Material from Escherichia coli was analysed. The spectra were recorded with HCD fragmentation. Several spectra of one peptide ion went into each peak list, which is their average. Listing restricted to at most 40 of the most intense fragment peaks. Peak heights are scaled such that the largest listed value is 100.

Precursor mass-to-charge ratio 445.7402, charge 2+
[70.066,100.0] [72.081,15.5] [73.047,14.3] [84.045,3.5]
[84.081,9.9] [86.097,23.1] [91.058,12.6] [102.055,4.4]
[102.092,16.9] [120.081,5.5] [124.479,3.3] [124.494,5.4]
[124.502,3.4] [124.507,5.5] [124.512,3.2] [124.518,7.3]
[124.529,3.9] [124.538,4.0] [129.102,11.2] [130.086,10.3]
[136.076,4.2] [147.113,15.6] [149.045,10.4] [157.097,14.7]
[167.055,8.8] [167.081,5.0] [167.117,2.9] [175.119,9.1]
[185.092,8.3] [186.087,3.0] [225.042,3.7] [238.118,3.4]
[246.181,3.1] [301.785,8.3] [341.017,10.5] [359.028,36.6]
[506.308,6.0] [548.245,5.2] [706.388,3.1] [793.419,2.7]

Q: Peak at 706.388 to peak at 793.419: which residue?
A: The distance between the peaks is 87.031, which fits the residue mass of serine (S), 87.032.

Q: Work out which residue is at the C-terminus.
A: It is arginine (R).

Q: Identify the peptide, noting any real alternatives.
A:
  PSAEFLAR, near certain, 99%

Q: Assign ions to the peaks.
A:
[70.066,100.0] [P immonium] [72.081,15.5] [none] [73.047,14.3] [none] [84.045,3.5] [E-H2O immonium]
[84.081,9.9] [none] [86.097,23.1] [L/I immonium] [91.058,12.6] [none] [102.055,4.4] [E immonium]
[102.092,16.9] [none] [120.081,5.5] [F immonium] [124.479,3.3] [none] [124.494,5.4] [none]
[124.502,3.4] [none] [124.507,5.5] [none] [124.512,3.2] [none] [124.518,7.3] [none]
[124.529,3.9] [none] [124.538,4.0] [none] [129.102,11.2] [none] [130.086,10.3] [none]
[136.076,4.2] [none] [147.113,15.6] [none] [149.045,10.4] [none] [157.097,14.7] [a2]
[167.055,8.8] [none] [167.081,5.0] [b2-H2O] [167.117,2.9] [none] [175.119,9.1] [y1]
[185.092,8.3] [b2] [186.087,3.0] [none] [225.042,3.7] [none] [238.118,3.4] [b3-H2O]
[246.181,3.1] [none] [301.785,8.3] [none] [341.017,10.5] [none] [359.028,36.6] [none]
[506.308,6.0] [y4] [548.245,5.2] [none] [706.388,3.1] [y6] [793.419,2.7] [y7]